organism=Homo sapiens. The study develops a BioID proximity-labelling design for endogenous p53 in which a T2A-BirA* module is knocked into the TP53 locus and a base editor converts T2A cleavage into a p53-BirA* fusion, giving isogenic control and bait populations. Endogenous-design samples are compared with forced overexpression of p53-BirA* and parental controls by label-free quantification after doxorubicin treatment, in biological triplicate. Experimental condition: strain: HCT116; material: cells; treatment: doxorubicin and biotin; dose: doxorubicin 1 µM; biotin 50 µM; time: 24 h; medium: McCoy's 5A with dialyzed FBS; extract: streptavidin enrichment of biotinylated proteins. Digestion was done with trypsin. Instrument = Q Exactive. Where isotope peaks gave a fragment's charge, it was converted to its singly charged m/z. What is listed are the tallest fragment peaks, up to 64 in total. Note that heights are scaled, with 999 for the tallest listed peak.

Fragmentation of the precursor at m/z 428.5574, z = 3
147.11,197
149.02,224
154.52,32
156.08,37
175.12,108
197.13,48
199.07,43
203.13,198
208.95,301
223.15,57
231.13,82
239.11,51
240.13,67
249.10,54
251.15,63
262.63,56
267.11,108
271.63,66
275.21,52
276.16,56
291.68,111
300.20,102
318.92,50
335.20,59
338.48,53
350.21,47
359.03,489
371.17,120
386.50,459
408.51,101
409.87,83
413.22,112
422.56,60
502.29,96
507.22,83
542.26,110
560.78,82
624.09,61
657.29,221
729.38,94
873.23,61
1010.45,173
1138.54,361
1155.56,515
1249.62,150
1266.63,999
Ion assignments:
- y1, 147.11
- y2, 276.16
- y3, 413.22
- y4, 542.26
- y4(2+), 271.63
- y5, 657.29
- y9, 1155.56
- y4-H2O(2+), 262.63
- y8-NH3, 1010.45
- y9-NH3, 1138.54
- b9-NH3(2+), 560.78
- p-H2O(3+), 422.56
Candidate: KKQELDEHEK
How sure: very strong
PTMs: none
Chemical formula: C54H90N16O20
Theoretical neutral mass: 1282.6517 Da
Error: -1.1 ppm
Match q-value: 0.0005
Source protein: Structural maintenance of chromosomes flexible hinge domain-containing protein 1 (SMCHD1, A6NHR9)
Organism: Homo sapiens
Residues the ladder does not order: K2-L5